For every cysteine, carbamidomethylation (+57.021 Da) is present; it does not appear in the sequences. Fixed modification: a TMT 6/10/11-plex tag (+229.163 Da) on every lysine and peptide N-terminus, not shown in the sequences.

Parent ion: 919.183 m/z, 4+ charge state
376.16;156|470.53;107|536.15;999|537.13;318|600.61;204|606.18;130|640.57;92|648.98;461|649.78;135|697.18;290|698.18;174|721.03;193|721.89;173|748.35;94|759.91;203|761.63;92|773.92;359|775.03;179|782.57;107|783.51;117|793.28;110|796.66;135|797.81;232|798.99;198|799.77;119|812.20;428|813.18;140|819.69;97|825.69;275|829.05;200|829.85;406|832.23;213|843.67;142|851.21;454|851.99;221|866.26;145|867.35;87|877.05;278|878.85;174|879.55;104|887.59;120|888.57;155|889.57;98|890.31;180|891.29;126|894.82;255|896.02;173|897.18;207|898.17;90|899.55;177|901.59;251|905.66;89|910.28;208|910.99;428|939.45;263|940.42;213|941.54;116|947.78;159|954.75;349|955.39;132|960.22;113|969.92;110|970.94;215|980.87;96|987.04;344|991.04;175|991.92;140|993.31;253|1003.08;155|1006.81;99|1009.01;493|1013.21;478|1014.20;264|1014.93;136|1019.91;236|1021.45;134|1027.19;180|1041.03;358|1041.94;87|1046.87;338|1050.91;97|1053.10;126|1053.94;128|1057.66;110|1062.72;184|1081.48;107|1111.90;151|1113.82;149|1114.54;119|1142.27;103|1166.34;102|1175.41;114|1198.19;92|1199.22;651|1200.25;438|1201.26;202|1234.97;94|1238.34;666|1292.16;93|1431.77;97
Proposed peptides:
  FQTPYFWPSNCWEPENTDYAVYLCK (90%)
Modified residues: only the fixed ones | Chemical formula: C166[13C]8H239N35[15N]2O47S2 | Intensity explained: 32% | Species: Mus musculus | Measured neutral mass: 3672.703 Da
Ion assignments: 376.16 is y1; 536.15 is y2; 648.98 is y3; 812.20 is y4; 851.21 is y12²⁺; 1009.01 is y14²⁺; 1238.34 is y18²⁺; 606.18 is b3; 866.26 is b5; 1013.21 is b6; 1199.22 is b7; 987.04 is b13²⁺; 537.13 is y2 iso1; 813.18 is y4 iso1; 867.35 is b5 iso1; 1014.20 is b6 iso1; 1200.25 is b7 iso1

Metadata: The material is from Mus musculus. Peptides were produced with trypsin as the protease. MS2 fragmentation method: CID. Fragment tolerance: 0.5 m/z.